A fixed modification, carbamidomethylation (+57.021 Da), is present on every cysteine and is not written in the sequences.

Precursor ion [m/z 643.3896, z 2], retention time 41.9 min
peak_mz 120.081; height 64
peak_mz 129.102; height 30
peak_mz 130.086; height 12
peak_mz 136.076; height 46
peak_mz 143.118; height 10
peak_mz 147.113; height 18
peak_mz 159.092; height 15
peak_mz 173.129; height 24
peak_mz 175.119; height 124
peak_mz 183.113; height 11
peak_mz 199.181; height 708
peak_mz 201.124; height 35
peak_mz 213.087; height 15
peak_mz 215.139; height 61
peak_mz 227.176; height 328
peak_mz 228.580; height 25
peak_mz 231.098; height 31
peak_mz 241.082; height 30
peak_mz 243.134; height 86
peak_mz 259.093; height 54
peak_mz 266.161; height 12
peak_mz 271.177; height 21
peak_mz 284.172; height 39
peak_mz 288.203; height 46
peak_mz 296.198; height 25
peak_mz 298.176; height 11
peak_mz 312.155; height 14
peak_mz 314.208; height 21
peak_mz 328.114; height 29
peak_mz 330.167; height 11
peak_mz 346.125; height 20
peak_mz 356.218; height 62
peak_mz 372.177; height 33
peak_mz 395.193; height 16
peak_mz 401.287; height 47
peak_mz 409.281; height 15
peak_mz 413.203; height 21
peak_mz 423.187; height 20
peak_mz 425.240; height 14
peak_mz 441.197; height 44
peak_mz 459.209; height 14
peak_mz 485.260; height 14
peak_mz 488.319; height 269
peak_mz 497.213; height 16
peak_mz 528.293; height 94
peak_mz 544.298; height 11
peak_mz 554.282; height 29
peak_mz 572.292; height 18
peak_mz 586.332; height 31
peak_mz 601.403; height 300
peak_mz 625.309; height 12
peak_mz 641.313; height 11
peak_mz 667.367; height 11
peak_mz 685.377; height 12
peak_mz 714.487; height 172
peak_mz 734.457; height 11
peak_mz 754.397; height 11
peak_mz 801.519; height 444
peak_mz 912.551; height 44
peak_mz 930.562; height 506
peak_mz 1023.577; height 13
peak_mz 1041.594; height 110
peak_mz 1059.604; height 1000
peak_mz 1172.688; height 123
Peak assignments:
y1: 175.119
y2: 288.203
y3: 401.287
y4: 488.319
y5: 601.403
y6: 714.487
y7: 801.519
y8: 930.562
y9: 1059.604
y10: 1172.688
b2: 227.176
b3: 356.218
b4: 485.260
b5: 572.292
b6: 685.377
y2-NH3: 271.177
y8-H2O: 912.551
y9-H2O: 1041.594
b5-H2O: 554.282
b6-H2O: 667.367
a2: 199.181
a5: 544.298
int SL-CO: 173.129
int SL-H2O: 183.113
int SL: 201.124
int LE-CO: 215.139
int EE-CO: 231.098
int EE-H2O: 241.082
int LE: 243.134
int EE: 259.093
int SLL-H2O: 296.198
int ESL-H2O: 312.155
int SLL: 314.208
int EES-H2O: 328.114
int ESL: 330.167
int EES: 346.125
int LEE: 372.177
int LEES: 459.209
Rank 1: LLEESLLSLIR (confidence 99%)
Mods: none
Formula: C58H104N14O18
Calculated monoisotopic mass: 1284.7653 Da
Precursor error: -0.5 ppm
Cleavages seen: 10 of 10
From protein: Nesprin-3 (SYNE3, Q6ZMZ3)
Location: 742-752
Taxon: Homo sapiens
Residues whose order the peaks leave open: none

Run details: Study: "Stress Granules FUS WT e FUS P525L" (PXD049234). Species sampled: Homo sapiens. Sample conditions: material: stress granule immunoprecipitate; genotype: FUS wild type; treatment: anti-GFP pull-down (GFP-G3BP1); stress: sodium arsenite 0.5 mM. The digestion used trypsin. Spectra were acquired by HCD fragmentation; the instrument was Orbitrap Exploris 480.